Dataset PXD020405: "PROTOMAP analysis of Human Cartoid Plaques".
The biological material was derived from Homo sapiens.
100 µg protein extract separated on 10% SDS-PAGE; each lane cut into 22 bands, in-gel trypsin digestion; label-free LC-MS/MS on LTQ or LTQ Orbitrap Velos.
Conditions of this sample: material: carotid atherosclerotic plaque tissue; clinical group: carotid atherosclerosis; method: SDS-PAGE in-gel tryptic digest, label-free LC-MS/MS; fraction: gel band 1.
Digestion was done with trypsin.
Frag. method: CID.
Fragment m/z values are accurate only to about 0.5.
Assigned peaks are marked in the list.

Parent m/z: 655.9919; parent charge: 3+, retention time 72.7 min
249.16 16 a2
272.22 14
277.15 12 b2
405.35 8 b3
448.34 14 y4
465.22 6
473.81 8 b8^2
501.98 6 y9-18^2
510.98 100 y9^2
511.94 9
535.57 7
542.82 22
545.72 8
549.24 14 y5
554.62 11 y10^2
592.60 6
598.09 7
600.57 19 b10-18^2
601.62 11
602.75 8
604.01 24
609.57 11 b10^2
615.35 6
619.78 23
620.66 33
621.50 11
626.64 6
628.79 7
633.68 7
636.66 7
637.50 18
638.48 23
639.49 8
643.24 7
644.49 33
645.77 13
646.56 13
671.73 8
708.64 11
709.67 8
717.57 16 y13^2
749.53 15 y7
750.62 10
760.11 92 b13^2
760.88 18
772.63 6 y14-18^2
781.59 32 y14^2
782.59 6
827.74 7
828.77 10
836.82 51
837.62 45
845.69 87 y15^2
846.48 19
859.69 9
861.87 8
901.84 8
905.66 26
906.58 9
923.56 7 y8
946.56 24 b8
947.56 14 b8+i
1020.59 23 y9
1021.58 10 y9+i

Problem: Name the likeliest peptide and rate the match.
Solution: YIQKPDNSPC[+71.0371]SITDSVK, probable

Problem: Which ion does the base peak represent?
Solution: The peak at m/z 510.98 is y9^2: the last 9 residues (PCSITDSVK), charge 2+.